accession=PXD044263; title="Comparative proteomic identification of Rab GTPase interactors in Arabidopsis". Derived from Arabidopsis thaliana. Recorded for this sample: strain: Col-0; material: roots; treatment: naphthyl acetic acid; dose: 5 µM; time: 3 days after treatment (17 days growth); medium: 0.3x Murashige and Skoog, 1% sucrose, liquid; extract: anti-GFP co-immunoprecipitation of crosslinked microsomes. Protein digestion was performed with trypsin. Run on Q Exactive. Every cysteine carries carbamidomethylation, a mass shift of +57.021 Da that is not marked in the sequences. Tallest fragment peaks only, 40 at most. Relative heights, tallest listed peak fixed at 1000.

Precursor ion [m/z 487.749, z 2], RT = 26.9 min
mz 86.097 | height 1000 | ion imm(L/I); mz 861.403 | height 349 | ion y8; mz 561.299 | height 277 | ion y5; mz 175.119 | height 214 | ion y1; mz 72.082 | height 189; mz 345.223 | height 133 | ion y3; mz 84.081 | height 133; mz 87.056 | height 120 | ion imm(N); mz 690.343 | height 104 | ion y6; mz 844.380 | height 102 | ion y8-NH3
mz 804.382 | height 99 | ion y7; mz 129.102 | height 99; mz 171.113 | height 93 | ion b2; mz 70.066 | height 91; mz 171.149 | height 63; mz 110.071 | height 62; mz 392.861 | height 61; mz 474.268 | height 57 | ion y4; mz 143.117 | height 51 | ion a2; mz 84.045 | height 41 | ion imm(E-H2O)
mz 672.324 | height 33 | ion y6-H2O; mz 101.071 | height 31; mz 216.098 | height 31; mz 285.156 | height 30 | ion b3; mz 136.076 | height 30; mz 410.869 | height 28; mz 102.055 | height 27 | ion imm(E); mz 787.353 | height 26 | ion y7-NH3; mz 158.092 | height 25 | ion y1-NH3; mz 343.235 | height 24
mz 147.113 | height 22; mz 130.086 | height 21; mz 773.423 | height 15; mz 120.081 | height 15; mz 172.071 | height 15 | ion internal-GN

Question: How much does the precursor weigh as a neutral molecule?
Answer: From (m/z − 1.00728) × 2 we get 973.483 Da.

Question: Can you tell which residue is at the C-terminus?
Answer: Arginine, symbol R.

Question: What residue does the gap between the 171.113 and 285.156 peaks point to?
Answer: For a gap of 114.043, the match is asparagine (N), with residue mass 114.043.

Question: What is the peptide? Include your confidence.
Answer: LGNESEGIR [99%]

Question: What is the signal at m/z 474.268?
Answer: Ion: y4. m/z: 474.268. Corresponds to the last 4 residues (EGIR), charge 1+.

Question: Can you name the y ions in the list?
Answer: y1, y3, y4, y5, y6, y7 and y8.

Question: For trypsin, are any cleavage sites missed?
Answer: No.